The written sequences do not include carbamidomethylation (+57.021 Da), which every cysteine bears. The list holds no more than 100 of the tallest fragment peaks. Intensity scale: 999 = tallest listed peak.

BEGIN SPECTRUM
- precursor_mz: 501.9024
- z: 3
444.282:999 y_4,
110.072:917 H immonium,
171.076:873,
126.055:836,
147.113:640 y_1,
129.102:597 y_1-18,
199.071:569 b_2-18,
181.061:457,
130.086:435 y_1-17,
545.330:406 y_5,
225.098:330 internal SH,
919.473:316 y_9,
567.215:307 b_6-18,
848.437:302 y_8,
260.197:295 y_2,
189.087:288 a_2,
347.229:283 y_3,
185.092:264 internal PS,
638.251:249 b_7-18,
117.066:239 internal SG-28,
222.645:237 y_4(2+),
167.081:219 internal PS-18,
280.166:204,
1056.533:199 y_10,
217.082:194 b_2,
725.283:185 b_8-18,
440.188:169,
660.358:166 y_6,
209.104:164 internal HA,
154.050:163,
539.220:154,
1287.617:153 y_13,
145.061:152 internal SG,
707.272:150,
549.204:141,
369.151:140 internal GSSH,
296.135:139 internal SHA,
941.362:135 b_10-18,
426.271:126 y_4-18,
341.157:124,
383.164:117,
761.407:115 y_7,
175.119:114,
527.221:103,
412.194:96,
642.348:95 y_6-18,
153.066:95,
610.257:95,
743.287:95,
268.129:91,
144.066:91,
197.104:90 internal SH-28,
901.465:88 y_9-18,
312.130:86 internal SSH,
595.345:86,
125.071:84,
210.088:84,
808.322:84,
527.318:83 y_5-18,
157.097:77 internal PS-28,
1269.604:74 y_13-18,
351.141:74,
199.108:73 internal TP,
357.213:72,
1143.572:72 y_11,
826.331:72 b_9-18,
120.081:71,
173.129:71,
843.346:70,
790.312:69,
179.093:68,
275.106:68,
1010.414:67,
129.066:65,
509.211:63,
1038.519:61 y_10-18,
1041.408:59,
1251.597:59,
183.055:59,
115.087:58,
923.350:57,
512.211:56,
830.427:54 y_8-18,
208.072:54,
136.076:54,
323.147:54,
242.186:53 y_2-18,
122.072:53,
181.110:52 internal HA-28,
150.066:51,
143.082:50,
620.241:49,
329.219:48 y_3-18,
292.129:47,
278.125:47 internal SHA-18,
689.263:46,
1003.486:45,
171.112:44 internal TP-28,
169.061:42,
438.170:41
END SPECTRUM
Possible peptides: {"ESGSSHASTDTPSIK": 0.99}
Mods: none
Elemental formula: C60H98N18O27
Calculated mass: 1502.6849 Da
Bond coverage: 12 of 14

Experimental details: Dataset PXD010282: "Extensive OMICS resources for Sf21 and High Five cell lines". The study's record names Spodoptera frugiperda and Trichoplusia ni. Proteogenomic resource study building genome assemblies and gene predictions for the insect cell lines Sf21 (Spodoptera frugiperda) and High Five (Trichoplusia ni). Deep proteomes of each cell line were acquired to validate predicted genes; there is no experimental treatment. Conditions of this sample: strain: Sf21; material: cells; extract: tryptic peptides, high pH reversed-phase prefractionated; method: MaxQuant Andromeda peak list, HCD FTMS. The peptides come from proteins digested with trypsin. Processing: isotope clusters collapsed and converted to charge 1; other peaks left as measured.